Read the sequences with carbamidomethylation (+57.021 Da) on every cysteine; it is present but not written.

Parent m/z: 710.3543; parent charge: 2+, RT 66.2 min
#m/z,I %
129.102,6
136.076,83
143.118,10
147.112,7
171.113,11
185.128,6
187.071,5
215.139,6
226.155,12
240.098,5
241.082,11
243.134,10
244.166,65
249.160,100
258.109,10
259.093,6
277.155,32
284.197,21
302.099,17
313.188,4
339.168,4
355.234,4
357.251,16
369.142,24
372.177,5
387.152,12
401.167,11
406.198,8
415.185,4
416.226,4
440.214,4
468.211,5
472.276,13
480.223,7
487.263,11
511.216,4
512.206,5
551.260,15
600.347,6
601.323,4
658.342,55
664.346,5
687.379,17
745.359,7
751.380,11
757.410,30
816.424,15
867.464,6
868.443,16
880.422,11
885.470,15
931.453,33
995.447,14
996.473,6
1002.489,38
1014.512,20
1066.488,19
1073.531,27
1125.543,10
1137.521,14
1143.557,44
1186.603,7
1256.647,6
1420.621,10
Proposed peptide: YLEEQVGEDLPK
Probability: 99%
Other contenders: n/a
PTMs: none
Calculated mass: 1418.6929 Da
Error: +0.8 ppm
Cleavages seen: 11 of 11
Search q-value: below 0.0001
Measured neutral mass: 1418.694 Da
Order not fixed by the main ion series: none
Ion assignments:
m/z 129.102: y(1)-H2O
m/z 136.076: imm(Y)
m/z 147.112: y(1)
m/z 187.071: int(GE)
m/z 215.139: int(LE-CO)
m/z 226.155: y(2)-H2O
m/z 240.098: int(EQ-H2O)
m/z 241.082: int(EE-H2O)
m/z 243.134: int(LE)
m/z 244.166: y(2)
m/z 249.160: a(2)
m/z 258.109: int(EQ)
m/z 259.093: int(EE)
m/z 277.155: b(2)
m/z 302.099: int(GED)
m/z 357.251: y(3)
m/z 369.142: int(EEQ-H2O)
m/z 372.177: int(LEE)
m/z 387.152: int(EEQ)
m/z 401.167: int(VGED)
m/z 406.198: b(3)
m/z 415.185: int(GEDL)
m/z 472.276: y(4)
m/z 601.323: y(5)
m/z 658.342: y(6)
m/z 757.410: y(7)
m/z 867.464: y(8)-H2O
m/z 868.443: y(8)-NH3
m/z 885.470: y(8)
m/z 1014.512: y(9)
m/z 1125.543: y(10)-H2O
m/z 1143.557: y(10)
m/z 1256.647: y(11)
Apparently also in the isolation window: GILAADESIATM(ox)GR (2+, m/z 710.86): b(2) 171.113, b(3) 284.197, b(4) 355.234, y(4) 480.223, y(5) 551.260, y(6) 664.346, y(7) 751.380, y(8) 880.422, y(9) 995.447, y(10) 1066.488, y(11) 1137.521

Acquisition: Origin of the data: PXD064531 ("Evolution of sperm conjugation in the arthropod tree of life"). Proteins were proteolysed with trypsin. The instrument used was Orbitrap Fusion Lumos.